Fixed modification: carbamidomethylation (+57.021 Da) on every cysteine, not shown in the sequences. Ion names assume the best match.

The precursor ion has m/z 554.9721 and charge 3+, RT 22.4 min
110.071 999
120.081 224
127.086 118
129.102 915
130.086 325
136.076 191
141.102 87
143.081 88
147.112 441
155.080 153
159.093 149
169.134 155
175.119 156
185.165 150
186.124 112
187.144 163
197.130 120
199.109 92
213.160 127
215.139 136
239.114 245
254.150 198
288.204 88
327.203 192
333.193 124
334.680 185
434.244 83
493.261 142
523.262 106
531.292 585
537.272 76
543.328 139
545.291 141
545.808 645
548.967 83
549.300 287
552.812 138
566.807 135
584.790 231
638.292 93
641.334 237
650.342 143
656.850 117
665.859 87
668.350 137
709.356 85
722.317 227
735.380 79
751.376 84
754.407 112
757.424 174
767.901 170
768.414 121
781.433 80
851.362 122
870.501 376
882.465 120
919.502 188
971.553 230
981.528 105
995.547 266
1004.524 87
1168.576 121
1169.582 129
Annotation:
y(1) +K: 147.112
y(2) +W: 333.193
y(3) +T: 434.244
y(4) +P: 531.292
y(5) +H: 668.350
y(5)++: 334.680
y(6) +L: 781.433
y(10): 1168.576
y(10)++: 584.790
y(11)++ +I: 641.334
y(13)+++ +PV: 493.261
y(14)++ +G: 767.901
b(2) +KG: 186.124
b(8): 754.407
b(9) +Q: 882.465
b(10) +L: 995.547
b(11)++ +H: 566.807
b(13)++ +PT: 665.859
y(1)-H2O: 129.102
y(1)-NH3: 130.086
y(5)-H2O: 650.342
b(13)-H2O++: 656.850
prec-H2O+++: 548.967
prec-NH3+++: 549.300
internal GP-CO: 127.086
internal GP: 155.080
internal PV-CO: 169.134
internal VI-CO: 185.165
internal PV: 197.130
internal PT: 199.109
internal VI: 213.160
internal GPV: 254.150
imm. H: 110.071
imm. W: 159.093
y(10) iso1: 1169.582
Plausible peptides:
#1 KGPVIGSDQLHPTWK (0.99)
Mods: none
Calculated mass: 1661.8889 Da
Backbone bonds with an ion: 11 of 14
Measured neutral mass: 1661.894 Da

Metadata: The sample analysed here came from Scophthalmus maximus. The sample: material: liver lipid droplets; time: 48 hours post-injection; treatment: PBS injection (control). The digestion used trypsin. For these measurements the instrument was Q Exactive HF and fragmentation was done by HCD.